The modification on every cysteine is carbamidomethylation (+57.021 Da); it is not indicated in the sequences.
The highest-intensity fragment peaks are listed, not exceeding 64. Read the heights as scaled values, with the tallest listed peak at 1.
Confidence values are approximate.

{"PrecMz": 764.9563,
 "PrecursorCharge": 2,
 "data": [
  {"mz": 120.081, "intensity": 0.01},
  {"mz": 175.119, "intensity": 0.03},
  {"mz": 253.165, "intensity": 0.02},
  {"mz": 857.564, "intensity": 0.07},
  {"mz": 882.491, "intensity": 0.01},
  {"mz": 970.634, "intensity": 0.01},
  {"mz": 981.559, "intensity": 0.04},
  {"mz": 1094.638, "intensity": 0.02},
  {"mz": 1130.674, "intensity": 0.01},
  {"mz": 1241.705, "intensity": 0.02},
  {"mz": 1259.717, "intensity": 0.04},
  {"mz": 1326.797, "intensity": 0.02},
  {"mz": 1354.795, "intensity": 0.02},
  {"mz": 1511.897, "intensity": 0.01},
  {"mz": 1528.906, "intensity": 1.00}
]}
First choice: LRECLPLVIFLR
Assignment confidence: confident, 99%
Mass error: +1.4 ppm; Explained intensity: 99%; Neutral mass: 1527.898 Da
Annotated peaks:
mz,ion
175.119,y1
857.564,y7
970.634,y8
1130.674,y9
1259.717,y10
882.491,b7
981.559,b8
1094.638,b9
1241.705,b10
1354.795,b11
253.165,b2-NH3
1326.797,a11
1528.906,precursor
120.081,imm. F

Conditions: Organisms in this study: Spodoptera frugiperda and Trichoplusia ni. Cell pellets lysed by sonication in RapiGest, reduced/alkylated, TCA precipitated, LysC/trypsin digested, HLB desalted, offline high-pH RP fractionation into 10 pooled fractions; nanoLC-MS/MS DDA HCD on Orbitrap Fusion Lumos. Sample details: strain: High Five; material: cells; extract: tryptic peptides, high pH reversed-phase prefractionated; method: MaxQuant Andromeda peak list, HCD FTMS. Protein digestion was performed with trypsin. Charge deconvolution was applied to those fragments whose charge was readable.